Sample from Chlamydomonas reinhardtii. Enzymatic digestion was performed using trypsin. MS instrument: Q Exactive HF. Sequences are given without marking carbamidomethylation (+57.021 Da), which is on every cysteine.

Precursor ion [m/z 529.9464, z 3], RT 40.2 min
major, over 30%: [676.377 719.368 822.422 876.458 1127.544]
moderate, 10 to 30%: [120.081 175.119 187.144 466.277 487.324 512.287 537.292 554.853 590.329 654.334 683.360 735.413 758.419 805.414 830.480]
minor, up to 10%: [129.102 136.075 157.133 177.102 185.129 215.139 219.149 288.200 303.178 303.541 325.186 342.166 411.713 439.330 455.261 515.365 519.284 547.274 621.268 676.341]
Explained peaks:
822.42 → y7+
654.33 → y5+
120.08 → Imm-F
187.14 → a2+
175.12 → y1+
411.71 → y7++
215.14 → b2+
Candidate peptides:
1) TIFVTGFPANVHER [90%]
Modified residues: none
Formula: C73H110N20O20
Calculated monoisotopic mass: 1586.8205 Da
Share of listed intensity explained: 27%
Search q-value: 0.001
Protein: RRM domain-containing protein (CHLRE_15g643703v5, A0A2K3CX03)
Location: 39-52
Neutral mass: 1586.817 Da